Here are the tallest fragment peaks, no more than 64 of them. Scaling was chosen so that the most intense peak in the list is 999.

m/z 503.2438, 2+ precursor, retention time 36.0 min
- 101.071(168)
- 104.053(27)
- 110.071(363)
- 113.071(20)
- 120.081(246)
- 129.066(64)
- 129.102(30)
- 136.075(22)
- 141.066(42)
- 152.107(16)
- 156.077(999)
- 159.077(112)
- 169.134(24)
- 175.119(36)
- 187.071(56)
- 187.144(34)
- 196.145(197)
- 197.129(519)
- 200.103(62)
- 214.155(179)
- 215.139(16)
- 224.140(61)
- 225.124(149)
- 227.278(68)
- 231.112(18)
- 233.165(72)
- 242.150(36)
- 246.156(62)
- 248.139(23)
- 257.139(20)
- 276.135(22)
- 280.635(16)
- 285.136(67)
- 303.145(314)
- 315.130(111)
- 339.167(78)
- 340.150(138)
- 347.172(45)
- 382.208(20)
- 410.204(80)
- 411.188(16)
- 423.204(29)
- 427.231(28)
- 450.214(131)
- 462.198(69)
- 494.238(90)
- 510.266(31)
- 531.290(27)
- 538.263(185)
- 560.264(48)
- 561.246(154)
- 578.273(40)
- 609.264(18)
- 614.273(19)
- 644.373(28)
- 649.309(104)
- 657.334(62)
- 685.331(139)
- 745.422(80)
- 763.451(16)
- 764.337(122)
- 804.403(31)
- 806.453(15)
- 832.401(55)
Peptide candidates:
1. QLDAQFFH: 0.99
Elemental formula: C47H64N12O13
Calculated mass: 1004.4716 Da
Precursor mass error: +1.5 ppm
Backbone bonds with an ion: 6 of 7
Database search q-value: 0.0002
Neutral mass: 1004.473 Da
Stretches of unproven order: Q1-L2
Identified fragments: 156.077 y1, 110.071 immonium H, 303.145 y2, 120.081 immonium F, 538.263 b5-H2O, 214.155 a2, 101.071 a1, 561.246 y4-NH3, 225.124 b2-NH3, 685.331 b6-H2O, 340.150 b3-NH3, 450.214 y3, 764.337 y6, 159.077 int(DA-CO), 315.130 int(DAQ), 649.309 y5, 494.238 prec-H2O++, 410.204 b4-H2O, 339.167 b3-H2O, 462.198 int(DAQF), 285.136 y2-H2O, 200.103 int(AQ), 224.140 b2-H2O, 187.071 int(DA), 832.401 b7-H2O, 560.264 y4-H2O, 347.172 int(AQF), 578.273 y4, 242.150 b2, 423.204 int(QFF), 248.139 int(QF-CO), 276.135 int(QF), 411.188 b4-NH3

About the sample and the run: Proteins were cut into peptides with trypsin. Fragmentation method: HCD.